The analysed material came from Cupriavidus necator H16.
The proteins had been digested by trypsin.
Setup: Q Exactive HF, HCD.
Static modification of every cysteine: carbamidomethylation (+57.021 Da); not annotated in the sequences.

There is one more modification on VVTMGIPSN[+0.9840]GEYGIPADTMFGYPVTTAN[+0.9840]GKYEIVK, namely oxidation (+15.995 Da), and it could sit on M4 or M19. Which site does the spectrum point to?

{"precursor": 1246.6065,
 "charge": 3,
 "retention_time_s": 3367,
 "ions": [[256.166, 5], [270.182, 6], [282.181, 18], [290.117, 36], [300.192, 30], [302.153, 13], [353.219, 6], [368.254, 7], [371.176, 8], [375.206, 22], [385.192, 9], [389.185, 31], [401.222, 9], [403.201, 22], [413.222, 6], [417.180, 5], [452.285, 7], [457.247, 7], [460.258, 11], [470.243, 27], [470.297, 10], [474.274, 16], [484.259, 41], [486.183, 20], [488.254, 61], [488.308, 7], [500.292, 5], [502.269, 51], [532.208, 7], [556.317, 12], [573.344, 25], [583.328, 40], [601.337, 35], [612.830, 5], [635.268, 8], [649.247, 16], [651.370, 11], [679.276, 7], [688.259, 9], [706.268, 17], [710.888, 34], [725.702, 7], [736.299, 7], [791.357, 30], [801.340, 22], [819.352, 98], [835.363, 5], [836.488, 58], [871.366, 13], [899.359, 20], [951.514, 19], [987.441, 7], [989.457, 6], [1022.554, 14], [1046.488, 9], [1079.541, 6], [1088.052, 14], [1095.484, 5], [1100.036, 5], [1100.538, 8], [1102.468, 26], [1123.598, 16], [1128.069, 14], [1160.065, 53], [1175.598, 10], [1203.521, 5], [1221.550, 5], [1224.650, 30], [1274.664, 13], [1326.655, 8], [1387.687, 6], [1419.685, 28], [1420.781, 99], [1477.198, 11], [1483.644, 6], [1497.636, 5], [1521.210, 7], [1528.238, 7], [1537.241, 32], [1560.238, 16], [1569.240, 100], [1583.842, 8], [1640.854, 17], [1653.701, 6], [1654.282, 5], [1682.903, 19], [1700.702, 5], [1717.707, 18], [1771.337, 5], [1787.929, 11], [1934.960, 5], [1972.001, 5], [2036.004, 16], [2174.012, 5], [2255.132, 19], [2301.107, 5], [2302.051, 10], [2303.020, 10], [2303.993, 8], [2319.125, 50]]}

Position of the modification: M19. Written out: VVTMGIPSN[+0.9840]GEYGIPADTM[+15.9949]FGYPVTTAN[+0.9840]GKYEIVK. The evidence from b5 at 488.254, y21++ at 1160.065 and y29++ at 1569.240 fits M19 and not M4.

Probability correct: 95%
Fragment annotation: 1569.240 y29++; 1420.781 y13; 488.254 b5; 836.488 y7; 1160.065 y21++; 2319.125 y21; 583.328 b6-H2O; 290.117 internal TMG; 601.337 b6; 710.888 y13++; 1537.241 y29-CH4SO++; 389.185 internal VTMG; 300.192 b3; 1224.650 y11; 1419.685 b14; 470.243 b5-H2O; 573.344 a6; 403.201 internal TMGI; 486.183 internal PSN[+0.9840]GE; 2255.132 y21-CH4SO; 951.514 y8; 282.181 b3-H2O; 1640.854 y15; 2036.004 y18; 1560.238 y29-H2O++; 1123.598 y10; 649.247 internal PSN[+0.9840]GEY; 1022.554 y9; 1128.069 y21-CH4SO++; 302.153 internal MGI; 1787.929 y16; 1477.198 y27++; 460.258 a5; 651.370 y5; 470.297 y4-H2O; 1583.842 y14; 1326.655 y24++; 679.276 internal PADTM[+15.9949]F; 488.308 y4; 532.208 internal PADTM[+15.9949]; 413.222 b4-H2O; 2301.107 y21-H2O; 1972.001 y18-CH4SO; 1654.282 y31++; 1934.960 y17; 612.830 y11++